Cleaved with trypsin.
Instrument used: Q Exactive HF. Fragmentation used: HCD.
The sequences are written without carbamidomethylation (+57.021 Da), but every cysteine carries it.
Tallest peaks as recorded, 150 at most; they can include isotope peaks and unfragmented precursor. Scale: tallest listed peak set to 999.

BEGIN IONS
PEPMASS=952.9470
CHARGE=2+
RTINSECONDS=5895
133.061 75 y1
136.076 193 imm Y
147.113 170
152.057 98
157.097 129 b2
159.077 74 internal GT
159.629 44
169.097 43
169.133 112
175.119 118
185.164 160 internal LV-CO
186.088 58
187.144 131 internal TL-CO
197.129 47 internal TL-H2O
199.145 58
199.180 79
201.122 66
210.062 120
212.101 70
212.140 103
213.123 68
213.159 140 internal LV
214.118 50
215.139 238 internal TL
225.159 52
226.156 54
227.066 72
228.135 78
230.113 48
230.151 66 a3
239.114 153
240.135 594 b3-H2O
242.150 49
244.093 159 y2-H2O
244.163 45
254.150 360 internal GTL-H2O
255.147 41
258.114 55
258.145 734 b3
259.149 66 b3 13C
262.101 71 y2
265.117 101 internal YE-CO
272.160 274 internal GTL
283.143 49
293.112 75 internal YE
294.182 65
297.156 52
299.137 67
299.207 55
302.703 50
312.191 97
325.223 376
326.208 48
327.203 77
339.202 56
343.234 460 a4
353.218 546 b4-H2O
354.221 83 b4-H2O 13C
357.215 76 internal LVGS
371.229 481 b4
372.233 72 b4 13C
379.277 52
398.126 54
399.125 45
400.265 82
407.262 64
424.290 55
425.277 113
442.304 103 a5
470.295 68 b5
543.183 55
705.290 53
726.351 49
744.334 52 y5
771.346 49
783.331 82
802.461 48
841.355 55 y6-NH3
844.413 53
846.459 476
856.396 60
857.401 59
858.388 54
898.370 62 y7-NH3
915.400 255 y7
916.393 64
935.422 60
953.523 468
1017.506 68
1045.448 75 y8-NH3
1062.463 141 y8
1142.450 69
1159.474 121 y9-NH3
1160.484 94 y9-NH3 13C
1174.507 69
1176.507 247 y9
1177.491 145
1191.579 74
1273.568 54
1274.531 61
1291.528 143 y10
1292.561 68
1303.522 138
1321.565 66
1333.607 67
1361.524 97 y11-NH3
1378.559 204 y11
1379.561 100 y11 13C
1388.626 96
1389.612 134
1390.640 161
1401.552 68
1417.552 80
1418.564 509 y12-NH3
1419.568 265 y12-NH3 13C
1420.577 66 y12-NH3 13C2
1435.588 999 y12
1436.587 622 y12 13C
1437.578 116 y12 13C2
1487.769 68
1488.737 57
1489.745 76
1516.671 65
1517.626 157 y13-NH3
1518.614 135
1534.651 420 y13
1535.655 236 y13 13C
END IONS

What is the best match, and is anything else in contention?
VGTLVGSDNFGNRYYEN
Assignment confidence: secure, 99%